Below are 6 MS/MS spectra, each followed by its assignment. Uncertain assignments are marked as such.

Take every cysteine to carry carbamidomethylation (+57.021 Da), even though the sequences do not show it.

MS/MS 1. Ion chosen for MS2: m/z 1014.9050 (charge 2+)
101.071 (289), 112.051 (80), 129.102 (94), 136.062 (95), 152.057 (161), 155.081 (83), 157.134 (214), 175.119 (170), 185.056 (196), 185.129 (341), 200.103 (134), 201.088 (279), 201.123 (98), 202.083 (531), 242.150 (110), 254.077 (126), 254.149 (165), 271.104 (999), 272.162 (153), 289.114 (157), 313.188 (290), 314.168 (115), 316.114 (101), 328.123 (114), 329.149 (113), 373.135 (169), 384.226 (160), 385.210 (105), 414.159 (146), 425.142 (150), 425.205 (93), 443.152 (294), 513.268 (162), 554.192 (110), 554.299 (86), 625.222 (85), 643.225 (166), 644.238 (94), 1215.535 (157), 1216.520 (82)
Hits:
- ALQAELGDEADGVAEDGSS[+79.9663]N via the M+1 peak, 80%
- ALQAELGDEADGVAEDGS[+79.9663]SN via the M+1 peak, 10%
- none of these, 10%
The peaks do not settle the modification site.
Peaks accounted for (best match): 202.083 y2-H3PO4, 185.129 b2, 313.188 b3, 101.071 Q immonium, 157.134 a2, 373.135 int GDEA, 513.268 b5, 384.226 b4, 289.114 y3-H3PO4, 316.114 int DEA

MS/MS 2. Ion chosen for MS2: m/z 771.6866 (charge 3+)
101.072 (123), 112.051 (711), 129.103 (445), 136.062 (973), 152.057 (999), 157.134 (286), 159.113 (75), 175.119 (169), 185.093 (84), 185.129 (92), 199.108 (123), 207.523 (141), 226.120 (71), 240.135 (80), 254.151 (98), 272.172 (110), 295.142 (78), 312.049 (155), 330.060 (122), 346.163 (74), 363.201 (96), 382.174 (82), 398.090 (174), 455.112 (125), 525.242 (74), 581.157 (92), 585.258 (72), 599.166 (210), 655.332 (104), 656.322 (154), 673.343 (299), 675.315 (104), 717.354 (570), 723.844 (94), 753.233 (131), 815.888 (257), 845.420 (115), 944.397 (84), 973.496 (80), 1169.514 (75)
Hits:
- ALS[+79.9663]TTQPSQSEEKQPQETSR via the M+1 peak, 50%
- ALSTT[+79.9663]QPSQSEEKQPQETSR via the M+1 peak, 20%
- ALST[+79.9663]TQPSQSEEKQPQETSR via the M+1 peak, 20%
The peaks do not settle the modification site.
Peaks accounted for (best match): 717.354 y6, 157.134 a2, 815.888 y14++, 175.119 y1, 101.072 Q immonium, 845.420 y7, 254.151 b3-H3PO4, 363.201 y3, 723.844 y12++, 185.129 b2, 973.496 y8

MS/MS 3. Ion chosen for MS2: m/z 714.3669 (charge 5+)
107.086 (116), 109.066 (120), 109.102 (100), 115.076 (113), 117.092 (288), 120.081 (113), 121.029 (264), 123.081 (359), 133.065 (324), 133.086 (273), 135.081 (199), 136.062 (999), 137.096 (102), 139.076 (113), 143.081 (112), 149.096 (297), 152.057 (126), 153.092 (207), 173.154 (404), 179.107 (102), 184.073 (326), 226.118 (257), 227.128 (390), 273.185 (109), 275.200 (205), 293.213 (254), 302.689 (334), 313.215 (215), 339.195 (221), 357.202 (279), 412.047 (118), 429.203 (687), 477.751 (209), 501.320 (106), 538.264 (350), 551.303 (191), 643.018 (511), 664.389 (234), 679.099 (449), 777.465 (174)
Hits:
- SAGGS[+79.9663]PVPTSTSIAAATAAAGAAALAAATVNELLTTTTK via the M+2 peak, 30%
- S[+79.9663]AGGSPVPTSTSIAAATAAAGAAALAAATVNELLTTTTK via the M+2 peak, 10%
- SAGGSPVPTSTSIAAATAAAGAAALAAAT[+79.9663]VNELLTTTTK via the M+2 peak, 10%
- none of these, 50%
The peaks do not settle the modification site.
Peaks accounted for (best match): 538.264 b7-H3PO4, 664.389 y6, 551.303 y5, 777.465 y7

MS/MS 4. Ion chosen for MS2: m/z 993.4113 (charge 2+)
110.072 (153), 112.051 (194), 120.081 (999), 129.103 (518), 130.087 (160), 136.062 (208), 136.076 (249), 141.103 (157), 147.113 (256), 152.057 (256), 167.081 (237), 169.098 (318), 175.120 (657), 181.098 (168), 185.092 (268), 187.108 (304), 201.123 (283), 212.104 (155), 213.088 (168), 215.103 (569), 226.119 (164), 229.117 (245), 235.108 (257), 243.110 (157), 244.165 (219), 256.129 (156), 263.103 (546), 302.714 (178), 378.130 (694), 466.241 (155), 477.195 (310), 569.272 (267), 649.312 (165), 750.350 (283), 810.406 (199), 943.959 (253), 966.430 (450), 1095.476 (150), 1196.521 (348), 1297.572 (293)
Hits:
- VDFDLTTESETNS[+79.9663]QYR via the M+1 peak, 85%
- VDFDLTTESET[+79.9663]NSQYR via the M+1 peak, 10%
The peaks do not settle the modification site.
Intensity explained: 59%
Peaks accounted for (best match): 120.081 F immonium, 378.130 int DFD, 175.120 y1, 215.103 b2, 263.103 int DF, 966.430 y8-H3PO4, 1196.521 y10-H3PO4, 477.195 b4, 187.108 a2, 1297.572 y11-H3PO4, 750.350 y6-H3PO4, 201.123 int DL-CO, 235.108 int DF-CO, 136.076 Y immonium, 229.117 int DL, 649.312 y5-H3PO4, 466.241 y3, 1095.476 y9-H3PO4

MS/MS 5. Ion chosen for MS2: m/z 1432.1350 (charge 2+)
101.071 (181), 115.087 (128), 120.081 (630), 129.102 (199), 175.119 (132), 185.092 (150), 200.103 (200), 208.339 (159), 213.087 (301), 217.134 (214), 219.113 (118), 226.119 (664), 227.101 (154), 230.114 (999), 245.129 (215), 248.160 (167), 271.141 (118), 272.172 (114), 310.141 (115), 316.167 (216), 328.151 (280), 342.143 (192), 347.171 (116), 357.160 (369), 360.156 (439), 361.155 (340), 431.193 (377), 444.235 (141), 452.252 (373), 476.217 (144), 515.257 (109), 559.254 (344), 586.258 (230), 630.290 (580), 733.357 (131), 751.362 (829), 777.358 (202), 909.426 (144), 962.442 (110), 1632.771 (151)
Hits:
- DPFAQAFGQST[+79.9663]PPELSAEGTPSDGFTK via the M+1 peak, 60%
- DPFAQAFGQSTPPELS[+79.9663]AEGTPSDGFTK via the M+1 peak, 15%
- DPFAQAFGQS[+79.9663]TPPELSAEGTPSDGFTK via the M+1 peak, 10%
- none of these, 15%
The peaks do not settle the modification site.
Peaks accounted for (best match): 751.362 y7, 120.081 F immonium, 630.290 b6, 360.156 b3, 431.193 b4, 452.252 y4, 559.254 b5, 213.087 b2, 316.167 int PFA, 245.129 int PF, 217.134 int PF-CO, 777.358 b7, 200.103 int AQ, 129.102 y1-H2O, 342.143 b3-H2O, 101.071 Q immonium, 248.160 y2, 227.101 int PE, 1632.771 y16, 185.092 a2, 909.426 y9, 733.357 y7-H2O, 219.113 int FA, 271.141 int AQA, 347.171 int FAQ, 962.442 b9

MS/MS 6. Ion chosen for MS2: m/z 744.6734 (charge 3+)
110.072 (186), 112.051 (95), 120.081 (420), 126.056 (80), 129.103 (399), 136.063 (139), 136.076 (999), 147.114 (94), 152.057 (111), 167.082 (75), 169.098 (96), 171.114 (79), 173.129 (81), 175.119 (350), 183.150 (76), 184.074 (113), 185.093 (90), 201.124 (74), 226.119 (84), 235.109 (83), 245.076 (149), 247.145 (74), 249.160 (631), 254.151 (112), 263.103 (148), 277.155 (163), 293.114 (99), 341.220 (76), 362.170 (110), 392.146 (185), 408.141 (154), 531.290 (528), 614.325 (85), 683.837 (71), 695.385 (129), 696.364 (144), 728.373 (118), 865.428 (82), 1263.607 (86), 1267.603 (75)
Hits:
- IYEDFVVATTEHNT[+79.9663]PTASR via the M+1 peak, 90%
Intensity explained: 69%
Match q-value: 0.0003
Peaks accounted for: 136.076 Y immonium, 249.160 a2, 531.290 y5, 120.081 F immonium, 175.119 y1, 110.072 H immonium, 392.146 int EDF, 277.155 b2, 408.141 int YED, 245.076 int ED, 263.103 int DF, 728.373 y7-H3PO4, 362.170 int DFV, 293.114 int YE, 614.325 y6-H3PO4, 235.109 int DF-CO, 865.428 y8-H3PO4, 171.114 int VA, 1267.603 y12-H3PO4, 247.145 int FV, 683.837 y13-H3PO4++

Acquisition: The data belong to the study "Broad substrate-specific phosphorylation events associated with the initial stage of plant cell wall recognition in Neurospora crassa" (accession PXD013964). Sample: Neurospora crassa. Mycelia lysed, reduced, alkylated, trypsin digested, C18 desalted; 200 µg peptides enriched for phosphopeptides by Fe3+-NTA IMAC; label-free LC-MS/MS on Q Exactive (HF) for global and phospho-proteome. Proteolysis was carried out with trypsin.